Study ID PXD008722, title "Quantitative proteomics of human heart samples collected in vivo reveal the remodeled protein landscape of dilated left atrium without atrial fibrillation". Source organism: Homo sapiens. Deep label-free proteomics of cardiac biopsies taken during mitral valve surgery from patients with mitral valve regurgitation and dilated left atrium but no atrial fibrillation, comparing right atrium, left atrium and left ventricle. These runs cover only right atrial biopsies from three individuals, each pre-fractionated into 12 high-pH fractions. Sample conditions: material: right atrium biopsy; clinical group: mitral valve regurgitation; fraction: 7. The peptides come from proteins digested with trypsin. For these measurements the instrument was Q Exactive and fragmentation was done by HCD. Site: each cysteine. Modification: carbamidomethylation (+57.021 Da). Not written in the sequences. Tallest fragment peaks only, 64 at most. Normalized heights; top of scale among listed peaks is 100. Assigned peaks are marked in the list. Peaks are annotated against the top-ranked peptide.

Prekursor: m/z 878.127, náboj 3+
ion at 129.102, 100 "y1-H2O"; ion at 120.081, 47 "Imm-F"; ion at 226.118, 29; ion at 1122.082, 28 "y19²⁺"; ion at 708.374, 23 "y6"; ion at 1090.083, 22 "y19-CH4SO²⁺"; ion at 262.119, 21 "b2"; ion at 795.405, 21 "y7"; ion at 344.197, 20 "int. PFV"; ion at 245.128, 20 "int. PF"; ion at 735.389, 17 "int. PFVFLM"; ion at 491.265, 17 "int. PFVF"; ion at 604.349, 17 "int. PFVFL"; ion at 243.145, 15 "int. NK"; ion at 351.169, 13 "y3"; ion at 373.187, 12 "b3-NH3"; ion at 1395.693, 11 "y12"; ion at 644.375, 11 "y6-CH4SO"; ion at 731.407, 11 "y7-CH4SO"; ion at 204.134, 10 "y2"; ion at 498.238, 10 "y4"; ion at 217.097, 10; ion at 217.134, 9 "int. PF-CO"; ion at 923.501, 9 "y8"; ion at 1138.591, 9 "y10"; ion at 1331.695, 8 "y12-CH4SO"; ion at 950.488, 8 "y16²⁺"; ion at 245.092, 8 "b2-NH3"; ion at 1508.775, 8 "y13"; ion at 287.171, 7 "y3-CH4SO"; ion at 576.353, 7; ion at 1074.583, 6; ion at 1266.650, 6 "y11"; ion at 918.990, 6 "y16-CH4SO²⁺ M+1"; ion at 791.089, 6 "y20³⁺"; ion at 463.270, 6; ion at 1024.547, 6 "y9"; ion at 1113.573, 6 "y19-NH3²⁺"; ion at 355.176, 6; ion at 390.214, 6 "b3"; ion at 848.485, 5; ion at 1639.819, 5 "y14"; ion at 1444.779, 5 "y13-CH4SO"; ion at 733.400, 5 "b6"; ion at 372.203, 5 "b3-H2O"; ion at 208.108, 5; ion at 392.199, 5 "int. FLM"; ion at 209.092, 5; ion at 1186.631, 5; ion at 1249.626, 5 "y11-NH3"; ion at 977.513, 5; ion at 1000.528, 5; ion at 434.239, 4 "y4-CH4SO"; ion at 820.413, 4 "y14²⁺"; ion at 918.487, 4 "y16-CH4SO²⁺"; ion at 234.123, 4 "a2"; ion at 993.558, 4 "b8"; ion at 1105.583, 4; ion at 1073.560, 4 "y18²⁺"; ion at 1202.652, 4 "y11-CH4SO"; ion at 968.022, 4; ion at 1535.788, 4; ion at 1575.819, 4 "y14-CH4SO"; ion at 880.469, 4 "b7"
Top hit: FNKPFVFLMIEQNTKSPLFM(ox)GK
Certainty: 0.99
Alternative assignments: none found
Mods: oxidation on M20; Chemical formula: C124H190N28O31S2; Theoretical neutral mass: 2631.3593 Da; Intensity explained: 85%; Bond coverage: 17 of 21; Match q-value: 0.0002; Protein match: Alpha-1-antitrypsin (SERPINA1, P01009); Order not shown by the fragments: F1-N2, F5-V6, P17-L18, G21-K22